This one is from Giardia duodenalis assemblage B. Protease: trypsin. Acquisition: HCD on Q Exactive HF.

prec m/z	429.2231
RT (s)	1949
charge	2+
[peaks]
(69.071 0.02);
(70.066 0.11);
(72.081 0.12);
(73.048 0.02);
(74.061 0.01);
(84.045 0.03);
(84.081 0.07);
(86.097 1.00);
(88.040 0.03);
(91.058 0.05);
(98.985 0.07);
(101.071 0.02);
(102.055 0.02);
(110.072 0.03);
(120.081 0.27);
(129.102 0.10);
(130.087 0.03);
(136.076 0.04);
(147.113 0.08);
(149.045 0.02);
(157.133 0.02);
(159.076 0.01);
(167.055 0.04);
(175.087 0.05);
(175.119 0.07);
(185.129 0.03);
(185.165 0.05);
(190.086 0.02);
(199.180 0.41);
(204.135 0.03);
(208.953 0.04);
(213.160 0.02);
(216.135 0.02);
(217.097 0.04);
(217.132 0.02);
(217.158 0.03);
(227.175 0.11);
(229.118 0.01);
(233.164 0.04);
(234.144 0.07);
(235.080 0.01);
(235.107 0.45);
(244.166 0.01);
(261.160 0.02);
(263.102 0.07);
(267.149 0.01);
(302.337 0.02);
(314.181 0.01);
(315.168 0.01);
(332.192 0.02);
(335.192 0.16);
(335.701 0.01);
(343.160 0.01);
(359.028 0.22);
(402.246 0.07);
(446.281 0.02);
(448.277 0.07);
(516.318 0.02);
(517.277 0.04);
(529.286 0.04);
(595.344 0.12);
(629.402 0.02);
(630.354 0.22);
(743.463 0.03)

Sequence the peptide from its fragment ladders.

Precursor neutral mass is 856.432 Da (m/z 429.2231, charge state 2+).

y series, read from the C-terminus, starting from water plus a proton (19.018):
y1 147.113: +128.095 = K
y2 234.144: +87.031 = S
y3 335.192: +101.048 = T
y4 448.277: +113.085 = L/I
y5 595.344: +147.067 = F
Remaining mass between the last y ion and MH+: 262.09 = a gap, perhaps D + F, or M + M

Reading, N- to C-terminus: [gap 262.09]FLTSK (unresolved stretches are given as masses). Leu and Ile weigh the same, so both are written L.

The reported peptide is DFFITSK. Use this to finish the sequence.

DF weighs 262.095, for the gap of 262.09.
The peptide's calculated mass is 856.433 Da.

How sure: 99%
Fragment assignments: imm(T) 74.061; imm(K-NH3) 84.081; imm(L/I) 86.097; a1 88.040; imm(F) 120.081; y1-H2O 129.102; y1-NH3 130.087; y1 147.113; y2-H2O 216.135; int(FI-CO) 233.164; y2 234.144; a2 235.107; int(FI) 261.160; b2 263.102; y3 335.192; y4 448.277; y5 595.344